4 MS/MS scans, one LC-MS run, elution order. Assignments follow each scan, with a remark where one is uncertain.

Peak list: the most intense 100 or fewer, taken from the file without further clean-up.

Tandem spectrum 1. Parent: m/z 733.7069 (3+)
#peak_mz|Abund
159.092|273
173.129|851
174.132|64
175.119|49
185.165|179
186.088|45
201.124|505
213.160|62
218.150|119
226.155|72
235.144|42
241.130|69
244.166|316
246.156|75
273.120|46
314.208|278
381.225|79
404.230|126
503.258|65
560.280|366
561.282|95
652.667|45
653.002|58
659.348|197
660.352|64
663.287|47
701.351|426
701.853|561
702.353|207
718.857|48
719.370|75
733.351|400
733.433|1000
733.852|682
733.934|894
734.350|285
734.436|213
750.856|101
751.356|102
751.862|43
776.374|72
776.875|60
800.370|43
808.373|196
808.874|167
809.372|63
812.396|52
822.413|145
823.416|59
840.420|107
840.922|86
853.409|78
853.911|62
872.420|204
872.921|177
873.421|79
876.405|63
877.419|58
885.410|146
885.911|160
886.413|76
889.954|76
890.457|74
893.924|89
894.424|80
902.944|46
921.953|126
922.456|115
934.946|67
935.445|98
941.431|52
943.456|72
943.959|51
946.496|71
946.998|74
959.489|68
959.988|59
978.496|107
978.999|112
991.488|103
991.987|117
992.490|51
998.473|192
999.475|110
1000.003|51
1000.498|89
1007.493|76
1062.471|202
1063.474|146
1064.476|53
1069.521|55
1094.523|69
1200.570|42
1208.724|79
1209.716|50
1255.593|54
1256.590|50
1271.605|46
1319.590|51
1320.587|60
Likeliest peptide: SILVK[+43.0058]DTQAMKEM[+15.9949]HFHPK - 0.90
Share of listed intensity explained: 31%
Assigned peaks:
m/z 173.13: a2
m/z 174.13: a2 M+1
m/z 201.12: b2
m/z 226.16: y2-H2O
m/z 244.17: y2
m/z 314.21: b3
m/z 381.23: y3
m/z 718.86: y12-CH4SO^2+
m/z 750.86: y12^2+
m/z 751.36: y12^2+ M+1
m/z 751.86: y12^2+ M+2
m/z 776.37: y13-CH4SO^2+
m/z 776.88: y13-CH4SO^2+ M+1
m/z 808.37: y13^2+
m/z 808.87: y13^2+ M+1
m/z 809.37: y13^2+ M+2
m/z 812.40: y6
m/z 885.41: y14-NH3^2+
m/z 885.91: y14-NH3^2+ M+1
m/z 886.41: y14-NH3^2+ M+2
m/z 893.92: y14^2+
m/z 894.42: y14^2+ M+1
m/z 934.95: y15-NH3^2+
m/z 935.45: y15-NH3^2+ M+1
m/z 941.43: y7
m/z 943.46: y15^2+
m/z 943.96: y15^2+ M+1
m/z 991.49: y16-NH3^2+
m/z 991.99: y16-NH3^2+ M+1
m/z 992.49: y16-NH3^2+ M+2
m/z 1000.00: y16^2+
m/z 1000.50: y16^2+ M+1
m/z 1069.52: y8
m/z 1200.57: y9
m/z 1271.61: y10

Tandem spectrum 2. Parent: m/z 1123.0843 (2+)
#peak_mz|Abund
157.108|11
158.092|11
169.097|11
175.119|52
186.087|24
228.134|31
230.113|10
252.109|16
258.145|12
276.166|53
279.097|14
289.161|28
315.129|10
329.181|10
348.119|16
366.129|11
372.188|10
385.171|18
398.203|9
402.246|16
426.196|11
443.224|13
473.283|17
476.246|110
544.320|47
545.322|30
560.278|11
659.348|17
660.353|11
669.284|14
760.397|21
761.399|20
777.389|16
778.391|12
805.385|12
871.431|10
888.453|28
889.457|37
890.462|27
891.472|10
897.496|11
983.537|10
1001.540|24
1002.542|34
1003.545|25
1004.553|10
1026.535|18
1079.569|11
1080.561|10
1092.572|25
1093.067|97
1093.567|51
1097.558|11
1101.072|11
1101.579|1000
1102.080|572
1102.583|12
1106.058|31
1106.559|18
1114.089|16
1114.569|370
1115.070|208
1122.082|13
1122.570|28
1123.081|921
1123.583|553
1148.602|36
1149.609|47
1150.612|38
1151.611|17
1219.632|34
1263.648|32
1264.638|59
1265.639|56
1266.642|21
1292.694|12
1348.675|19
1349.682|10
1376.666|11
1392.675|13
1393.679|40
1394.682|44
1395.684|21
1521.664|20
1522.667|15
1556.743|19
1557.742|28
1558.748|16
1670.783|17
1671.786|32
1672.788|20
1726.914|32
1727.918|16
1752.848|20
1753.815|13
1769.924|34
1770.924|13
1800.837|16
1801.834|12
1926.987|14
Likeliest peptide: RNQK[+43.0058]VVEEAPSIFLDAETR - 0.40
Assigned peaks:
m/z 157.11: y1-H2O
m/z 158.09: y1-NH3
m/z 175.12: y1
m/z 276.17: y2
m/z 385.17: int. EAPS
m/z 476.25: y4
m/z 897.50: b7
m/z 1026.54: b8
m/z 1079.57: b9-H2O
m/z 1097.56: b9
m/z 1114.09: precursor-H2O^2+
m/z 1114.57: precursor-NH3^2+
m/z 1115.07: precursor-NH3^2+ M+1
m/z 1123.08: precursor^2+
m/z 1123.58: precursor^2+ M+1
m/z 1148.60: y10
m/z 1149.61: y10 M+1
m/z 1150.61: y10 M+2
m/z 1151.61: y10 M+3
m/z 1219.63: y11
m/z 1263.65: b11-H2O
m/z 1264.64: b11-NH3
m/z 1265.64: b11-NH3 M+1
m/z 1266.64: b11-NH3 M+2
m/z 1348.68: y12
m/z 1349.68: y12 M+1
m/z 1769.92: b15
m/z 1770.92: b15 M+1

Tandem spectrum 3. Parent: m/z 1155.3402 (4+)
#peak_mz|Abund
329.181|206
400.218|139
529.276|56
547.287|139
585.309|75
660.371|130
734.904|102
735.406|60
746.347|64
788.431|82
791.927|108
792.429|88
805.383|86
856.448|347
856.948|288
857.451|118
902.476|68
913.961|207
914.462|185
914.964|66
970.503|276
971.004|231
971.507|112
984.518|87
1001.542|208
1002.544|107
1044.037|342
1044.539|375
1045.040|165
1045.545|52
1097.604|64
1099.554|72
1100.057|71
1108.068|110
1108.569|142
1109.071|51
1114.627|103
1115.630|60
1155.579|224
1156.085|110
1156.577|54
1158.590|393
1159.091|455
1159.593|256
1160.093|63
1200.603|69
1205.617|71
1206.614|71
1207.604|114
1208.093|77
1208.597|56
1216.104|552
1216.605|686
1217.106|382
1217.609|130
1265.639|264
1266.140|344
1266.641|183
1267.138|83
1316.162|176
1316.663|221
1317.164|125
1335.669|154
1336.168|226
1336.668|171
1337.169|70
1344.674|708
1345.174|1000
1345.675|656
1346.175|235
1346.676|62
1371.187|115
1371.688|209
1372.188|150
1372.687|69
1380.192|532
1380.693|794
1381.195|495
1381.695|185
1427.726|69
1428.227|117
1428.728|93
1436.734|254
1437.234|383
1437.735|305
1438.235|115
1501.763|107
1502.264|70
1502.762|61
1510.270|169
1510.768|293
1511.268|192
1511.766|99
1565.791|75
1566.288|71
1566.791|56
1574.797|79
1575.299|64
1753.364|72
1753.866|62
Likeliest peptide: TNIAFLQNVLNN[+0.9840]QQFLAGTVDTQFIDENPELFQLRPAQNR - 0.75; or TNIAFLQNVLN[+0.9840]NQQFLAGTVDTQFIDENPELFQLRPAQNR - 0.20
Assigned peaks, assuming the first:
m/z 329.18: b3
m/z 400.22: b4
m/z 529.28: b5-H2O
m/z 547.29: b5
m/z 585.31: y5
m/z 660.37: b6
m/z 734.90: y12^2+
m/z 735.41: y12^2+ M+1
m/z 788.43: b7
m/z 791.93: y13^2+
m/z 792.43: y13^2+ M+1
m/z 856.45: y14^2+
m/z 856.95: y14^2+ M+1
m/z 857.45: y14^2+ M+2
m/z 902.48: b8
m/z 913.96: y15^2+
m/z 914.46: y15^2+ M+1
m/z 914.96: y15^2+ M+2
m/z 970.50: y16^2+
m/z 971.00: y16^2+ M+1
m/z 971.51: y16^2+ M+2
m/z 984.52: b9-NH3
m/z 1001.54: b9
m/z 1002.54: b9 M+1
m/z 1044.04: y17^2+
m/z 1044.54: y17^2+ M+1
m/z 1045.04: y17^2+ M+2
m/z 1045.55: y17^2+ M+3
m/z 1097.60: b10-NH3
m/z 1099.55: y18-NH3^2+
m/z 1100.06: y18-NH3^2+ M+1
m/z 1108.07: y18^2+
m/z 1108.57: y18^2+ M+1
m/z 1109.07: y18^2+ M+2
m/z 1114.63: b10
m/z 1115.63: b10 M+1
m/z 1158.59: y19^2+
m/z 1159.09: y19^2+ M+1
m/z 1159.59: y19^2+ M+2
m/z 1160.09: y19^2+ M+3
m/z 1216.10: y20^2+
m/z 1216.61: y20^2+ M+1
m/z 1217.11: y20^2+ M+2
m/z 1217.61: y20^2+ M+3
m/z 1265.64: y21^2+
m/z 1266.14: y21^2+ M+1
m/z 1266.64: y21^2+ M+2
m/z 1267.14: y21^2+ M+3
m/z 1316.16: y22^2+
m/z 1316.66: y22^2+ M+1
m/z 1317.16: y22^2+ M+2
m/z 1335.67: y23-H2O^2+
m/z 1336.17: y23-H2O^2+ M+1
m/z 1336.67: y23-H2O^2+ M+2
m/z 1337.17: y23-H2O^2+ M+3
m/z 1344.67: y23^2+
m/z 1345.17: y23^2+ M+1
m/z 1345.68: y23^2+ M+2
m/z 1346.18: y23^2+ M+3
m/z 1371.19: y24-H2O^2+
m/z 1371.69: y24-H2O^2+ M+1
m/z 1372.19: y24-H2O^2+ M+2
m/z 1372.69: y24-H2O^2+ M+3
m/z 1380.19: y24^2+
m/z 1380.69: y24^2+ M+1
m/z 1381.20: y24^2+ M+2
m/z 1381.70: y24^2+ M+3
m/z 1427.73: y25-H2O^2+
m/z 1428.23: y25-H2O^2+ M+1
m/z 1428.73: y25-H2O^2+ M+2
m/z 1436.73: y25^2+
m/z 1437.23: y25^2+ M+1
m/z 1437.74: y25^2+ M+2
m/z 1438.24: y25^2+ M+3
m/z 1501.76: y26-NH3^2+
m/z 1502.26: y26-NH3^2+ M+1
m/z 1502.76: y26-NH3^2+ M+2
m/z 1510.27: y26^2+
m/z 1510.77: y26^2+ M+1
m/z 1511.27: y26^2+ M+2
m/z 1511.77: y26^2+ M+3

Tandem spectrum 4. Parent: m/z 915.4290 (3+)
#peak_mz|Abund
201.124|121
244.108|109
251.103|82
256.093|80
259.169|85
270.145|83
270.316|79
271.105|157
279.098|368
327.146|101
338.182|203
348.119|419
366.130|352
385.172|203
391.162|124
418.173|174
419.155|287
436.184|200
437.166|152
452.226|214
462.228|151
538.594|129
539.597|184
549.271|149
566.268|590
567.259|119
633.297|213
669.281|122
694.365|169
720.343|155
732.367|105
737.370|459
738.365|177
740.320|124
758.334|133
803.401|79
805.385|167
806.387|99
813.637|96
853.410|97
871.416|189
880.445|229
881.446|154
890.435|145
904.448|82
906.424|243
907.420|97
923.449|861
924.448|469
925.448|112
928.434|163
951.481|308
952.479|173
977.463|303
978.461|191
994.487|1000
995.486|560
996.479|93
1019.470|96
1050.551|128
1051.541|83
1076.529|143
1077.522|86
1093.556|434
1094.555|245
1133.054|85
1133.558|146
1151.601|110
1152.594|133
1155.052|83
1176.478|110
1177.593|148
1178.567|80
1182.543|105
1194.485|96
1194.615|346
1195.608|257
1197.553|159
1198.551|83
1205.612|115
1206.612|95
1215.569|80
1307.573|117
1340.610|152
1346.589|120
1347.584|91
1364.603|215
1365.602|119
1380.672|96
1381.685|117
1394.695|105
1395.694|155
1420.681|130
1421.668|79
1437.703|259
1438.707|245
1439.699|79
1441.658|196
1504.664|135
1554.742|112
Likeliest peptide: YDSAPATDGSGTALGWTVAWK[+43.0058]NNYR - 0.90
Share of listed intensity explained: 56%
Assigned peaks:
m/z 201.12: int. TV
m/z 244.11: int. GW
m/z 251.10: a2
m/z 270.15: int. PAT
m/z 279.10: b2
m/z 338.18: y2
m/z 348.12: b3-H2O
m/z 366.13: b3
m/z 385.17: int. PATD
m/z 419.16: b4-H2O
m/z 437.17: b4
m/z 452.23: y3
m/z 462.23: y6^2+
m/z 566.27: y4
m/z 720.34: y5-NH3
m/z 737.37: y5
m/z 906.42: y6-NH3
m/z 907.42: y6-NH3 M+1
m/z 923.45: y6
m/z 924.45: y6 M+1
m/z 925.45: y6 M+2
m/z 977.46: y7-NH3
m/z 978.46: y7-NH3 M+1
m/z 994.49: y7
m/z 995.49: y7 M+1
m/z 1076.53: y8-NH3
m/z 1093.56: y8
m/z 1094.56: y8 M+1
m/z 1176.48: b13-H2O
m/z 1194.49: b13
m/z 1307.57: b14
m/z 1346.59: b15-H2O
m/z 1347.58: b15-H2O M+1
m/z 1364.60: b15
m/z 1365.60: b15 M+1
m/z 1380.67: y10
m/z 1381.69: y10 M+1
m/z 1420.68: y11-NH3
m/z 1437.70: y11
m/z 1438.71: y11 M+1
m/z 1439.70: y11 M+2

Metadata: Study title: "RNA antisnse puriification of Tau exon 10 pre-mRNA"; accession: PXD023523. Organism(s): Homo sapiens. Sample details: strain: SH-SY5Y; material: cells; genotype: stably expressing Tau minigene; treatment: Tau minigene pre-mRNA probe pull-down; extract: RNA antisense purification after UV crosslinking. The peptides come from proteins digested with trypsin. Instrument: Q Exactive HF, HCD.